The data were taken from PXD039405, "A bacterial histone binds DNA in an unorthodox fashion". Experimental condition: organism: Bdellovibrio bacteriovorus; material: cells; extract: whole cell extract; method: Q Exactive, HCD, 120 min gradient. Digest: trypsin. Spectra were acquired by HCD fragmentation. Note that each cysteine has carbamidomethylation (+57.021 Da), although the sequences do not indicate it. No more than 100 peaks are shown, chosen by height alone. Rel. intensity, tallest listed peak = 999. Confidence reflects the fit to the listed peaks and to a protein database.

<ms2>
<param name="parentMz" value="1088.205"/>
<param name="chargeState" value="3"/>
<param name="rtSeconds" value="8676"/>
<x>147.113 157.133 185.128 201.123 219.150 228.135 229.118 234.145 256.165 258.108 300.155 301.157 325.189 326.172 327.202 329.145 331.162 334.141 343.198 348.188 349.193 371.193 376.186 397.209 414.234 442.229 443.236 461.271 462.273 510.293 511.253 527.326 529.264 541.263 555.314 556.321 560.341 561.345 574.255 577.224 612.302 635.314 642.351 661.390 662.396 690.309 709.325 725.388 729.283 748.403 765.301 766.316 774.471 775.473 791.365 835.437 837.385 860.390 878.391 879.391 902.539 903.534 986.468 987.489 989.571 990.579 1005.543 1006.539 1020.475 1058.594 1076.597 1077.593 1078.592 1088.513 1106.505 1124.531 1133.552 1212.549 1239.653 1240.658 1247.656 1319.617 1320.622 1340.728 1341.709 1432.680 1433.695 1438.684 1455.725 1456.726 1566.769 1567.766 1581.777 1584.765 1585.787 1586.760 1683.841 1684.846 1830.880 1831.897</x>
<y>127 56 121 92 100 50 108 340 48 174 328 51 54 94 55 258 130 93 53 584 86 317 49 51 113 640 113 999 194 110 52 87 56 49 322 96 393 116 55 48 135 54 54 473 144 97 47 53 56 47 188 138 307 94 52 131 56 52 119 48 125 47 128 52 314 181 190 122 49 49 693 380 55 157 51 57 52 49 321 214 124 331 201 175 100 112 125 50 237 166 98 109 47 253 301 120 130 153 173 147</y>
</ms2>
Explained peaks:
m/z 147.113: y1
m/z 234.145: y2
m/z 348.188: y3
m/z 461.271: y4
m/z 560.341: y5
m/z 661.390: y6
m/z 774.471: y7
m/z 902.539: y8
m/z 989.571: y9
m/z 1076.597: y10
m/z 1239.653: y11
m/z 1340.728: y12
m/z 1455.725: y13
m/z 1584.765: y14
m/z 1683.841: y15
m/z 1830.880: y16
m/z 185.128: b2
m/z 300.155: b3
m/z 371.193: b4
m/z 442.229: b5
m/z 555.314: b6
m/z 642.351: b7
m/z 986.468: b11
m/z 1133.552: b12
m/z 1319.617: b14
m/z 1432.680: b15
m/z 331.162: y3-NH3
m/z 1058.594: y10-H2O
m/z 1438.684: y13-NH3
m/z 1566.769: y14-H2O
m/z 1567.766: y14-NH3
m/z 725.388: b8-H2O
m/z 157.133: a2
m/z 343.198: a4
m/z 414.234: a5
m/z 201.123: LS internal
m/z 228.135: LN internal
m/z 229.118: LD internal
m/z 256.165: AAL internal
m/z 258.108: DAA internal
m/z 327.202: VLN internal
m/z 334.141: ADF internal
m/z 376.186: DIF internal
m/z 301.157: b3 isotope
m/z 349.193: y3 isotope
m/z 443.236: b5 isotope
m/z 462.273: y4 isotope
m/z 556.321: b6 isotope
m/z 561.345: y5 isotope
m/z 662.396: y6 isotope
m/z 775.473: y7 isotope
m/z 903.534: y8 isotope
m/z 990.579: y9 isotope
m/z 1077.593: y10 isotope
m/z 1078.592: y10 2nd isotope
m/z 1240.658: y11 isotope
m/z 1320.622: b14 isotope
m/z 1433.695: b15 isotope
m/z 1456.726: y13 isotope
m/z 1684.846: y15 isotope
m/z 1831.897: y16 isotope
Potential peptides:
- ALDAALSTGADFADIFVEDTYSSQLTVLNSK [very high, 99%]
Calculated mass: 3261.5929 Da; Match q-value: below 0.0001; Species: Bdellovibrio bacteriovorus; Precursor neutral mass: 3261.593 Da